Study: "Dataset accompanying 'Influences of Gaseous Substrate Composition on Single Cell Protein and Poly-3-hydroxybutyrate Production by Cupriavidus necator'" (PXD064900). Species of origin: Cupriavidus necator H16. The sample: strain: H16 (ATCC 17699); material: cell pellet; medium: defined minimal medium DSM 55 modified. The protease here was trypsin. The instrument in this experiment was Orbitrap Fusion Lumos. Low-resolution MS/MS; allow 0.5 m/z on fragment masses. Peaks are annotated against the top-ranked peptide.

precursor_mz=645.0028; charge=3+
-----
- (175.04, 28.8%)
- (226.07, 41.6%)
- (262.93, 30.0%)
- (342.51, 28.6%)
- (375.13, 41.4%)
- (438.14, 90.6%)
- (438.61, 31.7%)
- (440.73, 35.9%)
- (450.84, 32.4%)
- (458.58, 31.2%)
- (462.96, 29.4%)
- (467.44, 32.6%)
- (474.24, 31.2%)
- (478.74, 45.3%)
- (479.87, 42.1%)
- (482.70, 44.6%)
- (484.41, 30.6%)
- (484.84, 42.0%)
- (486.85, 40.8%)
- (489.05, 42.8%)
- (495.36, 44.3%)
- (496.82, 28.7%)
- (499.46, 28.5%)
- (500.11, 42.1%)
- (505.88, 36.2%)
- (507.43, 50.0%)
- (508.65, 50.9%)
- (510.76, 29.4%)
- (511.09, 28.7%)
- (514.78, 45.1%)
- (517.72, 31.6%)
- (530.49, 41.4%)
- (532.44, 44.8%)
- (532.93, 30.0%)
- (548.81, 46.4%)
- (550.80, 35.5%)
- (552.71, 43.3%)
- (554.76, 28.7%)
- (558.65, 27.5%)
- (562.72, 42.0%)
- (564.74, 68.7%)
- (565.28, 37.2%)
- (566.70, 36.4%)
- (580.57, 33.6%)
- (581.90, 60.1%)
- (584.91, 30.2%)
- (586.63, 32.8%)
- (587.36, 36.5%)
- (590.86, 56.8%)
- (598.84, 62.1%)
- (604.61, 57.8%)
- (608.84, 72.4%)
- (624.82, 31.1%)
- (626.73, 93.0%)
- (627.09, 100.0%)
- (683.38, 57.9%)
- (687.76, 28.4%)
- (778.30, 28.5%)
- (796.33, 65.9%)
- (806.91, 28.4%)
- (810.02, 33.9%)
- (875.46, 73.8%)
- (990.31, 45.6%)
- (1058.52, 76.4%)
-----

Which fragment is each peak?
{"175.04": "y1", "342.51": "b6^2", "375.13": "y3", "683.38": "b6 or y11^2", "778.30": "y6", "796.33": "b7", "806.91": "b14-17^2 or b14-18^2", "875.46": "y7", "990.31": "y8", "1058.52": "b9"}

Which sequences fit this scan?
1. ALRVQDLFDPQQFAER: 99%

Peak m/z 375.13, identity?
m/z 375.13 is due to y3, that is, the last 3 residues (AER), charge 1+.

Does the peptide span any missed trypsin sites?
Yes: after R3 (1 in all).

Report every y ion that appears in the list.
y1, y3, y6, y7 and y8.

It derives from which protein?
Adenylosuccinate synthetase (purA, A0A1K0JQT4), residues 153 to 168.